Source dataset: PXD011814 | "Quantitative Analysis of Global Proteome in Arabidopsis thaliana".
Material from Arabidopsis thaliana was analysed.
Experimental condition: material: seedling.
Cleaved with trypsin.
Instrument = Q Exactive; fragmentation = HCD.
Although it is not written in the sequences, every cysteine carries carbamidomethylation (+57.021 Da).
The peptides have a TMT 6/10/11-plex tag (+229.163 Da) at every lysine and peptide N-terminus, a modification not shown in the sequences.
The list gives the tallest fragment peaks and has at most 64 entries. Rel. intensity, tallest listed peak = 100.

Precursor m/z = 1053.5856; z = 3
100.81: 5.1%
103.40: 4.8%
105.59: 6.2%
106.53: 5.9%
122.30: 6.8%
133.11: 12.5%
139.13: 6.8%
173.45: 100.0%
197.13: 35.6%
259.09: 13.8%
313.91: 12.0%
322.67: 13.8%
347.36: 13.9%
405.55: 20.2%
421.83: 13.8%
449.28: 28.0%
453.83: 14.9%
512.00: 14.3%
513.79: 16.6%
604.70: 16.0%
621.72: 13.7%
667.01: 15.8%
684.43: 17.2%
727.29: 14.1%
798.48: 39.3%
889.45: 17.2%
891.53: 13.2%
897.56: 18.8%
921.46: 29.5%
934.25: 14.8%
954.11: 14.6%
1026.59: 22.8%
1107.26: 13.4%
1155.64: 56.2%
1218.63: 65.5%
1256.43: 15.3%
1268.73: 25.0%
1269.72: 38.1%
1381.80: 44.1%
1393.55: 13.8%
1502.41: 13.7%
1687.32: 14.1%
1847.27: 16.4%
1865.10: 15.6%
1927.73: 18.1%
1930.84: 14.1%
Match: LLIDNVEELLPVVYTPTVGEACQK
Assignment confidence: 90%
Modified residues: only the fixed ones; Elemental formula: C137[13C]8H238N30[15N]2O43S; Error: -0.0 ppm; Matched intensity: 39%; Residues whose order the peaks leave open: L1-D4, P11-T15, P16-V18, G19-K24
Peak annotations: {"684.43": "b4", "798.48": "b5", "889.45": "y14^2", "897.56": "b6", "921.46": "y6", "1026.59": "b7", "1155.64": "b8", "1218.63": "y9", "1268.73": "b9", "1269.72": "b9 13C", "1381.80": "b10"}